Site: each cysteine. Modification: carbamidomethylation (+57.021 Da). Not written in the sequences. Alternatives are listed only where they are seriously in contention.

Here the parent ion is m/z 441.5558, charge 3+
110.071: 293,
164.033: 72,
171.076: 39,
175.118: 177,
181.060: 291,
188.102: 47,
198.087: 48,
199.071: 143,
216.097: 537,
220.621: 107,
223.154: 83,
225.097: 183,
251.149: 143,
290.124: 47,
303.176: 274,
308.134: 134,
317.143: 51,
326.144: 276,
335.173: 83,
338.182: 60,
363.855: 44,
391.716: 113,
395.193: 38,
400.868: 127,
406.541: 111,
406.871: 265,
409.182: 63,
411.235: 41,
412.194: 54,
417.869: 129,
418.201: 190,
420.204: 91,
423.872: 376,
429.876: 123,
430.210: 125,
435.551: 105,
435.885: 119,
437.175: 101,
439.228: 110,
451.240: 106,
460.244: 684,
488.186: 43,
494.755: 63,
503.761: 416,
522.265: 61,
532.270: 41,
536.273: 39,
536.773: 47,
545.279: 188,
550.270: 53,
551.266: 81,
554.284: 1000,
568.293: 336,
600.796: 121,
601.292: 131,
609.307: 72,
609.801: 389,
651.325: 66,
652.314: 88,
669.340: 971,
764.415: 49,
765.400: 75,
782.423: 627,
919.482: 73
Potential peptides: {"SQTSHLTQHQR": "almost certain"}
Modifications: none
Calculated monoisotopic mass: 1321.6487 Da
Precursor error: -2.4 ppm
Matched intensity: 75%
Precursor neutral mass: 1321.646 Da
Stretches of unproven order: S1-Q2
Fragment ions: 110.07 (H immonium); 175.12 (y1); 188.10 (a2); 198.09 (b2-H2O); 199.07 (b2-NH3); 216.10 (b2); 220.62 (y3²⁺); 223.15 (int(HL-CO)); 225.10 (int(SH)); 251.15 (int(HL)); 303.18 (y2); 308.13 (int(TSH-H2O)); 317.14 (b3); 326.14 (int(TSH)); 335.17 (y5²⁺); 338.18 (int(SHL)); 391.72 (y6²⁺); 435.55 (prec-H2O³⁺); 435.89 (prec-H2O³⁺ 13C); 439.23 (int(TSHL)); 451.24 (y7-H2O²⁺); 460.24 (y7²⁺); 494.76 (y8-H2O²⁺); 503.76 (y8²⁺); 545.28 (y9-H2O²⁺); 551.27 (y4-NH3); 554.28 (y9²⁺); 568.29 (y4); 609.31 (y10-H2O²⁺); 609.80 (y10-NH3²⁺); 651.33 (y5-H2O); 652.31 (y5-NH3); 669.34 (y5); 764.42 (y6-H2O); 765.40 (y6-NH3); 782.42 (y6); 919.48 (y7)

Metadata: Material from Homo sapiens was analysed. Ions fragmented via HCD.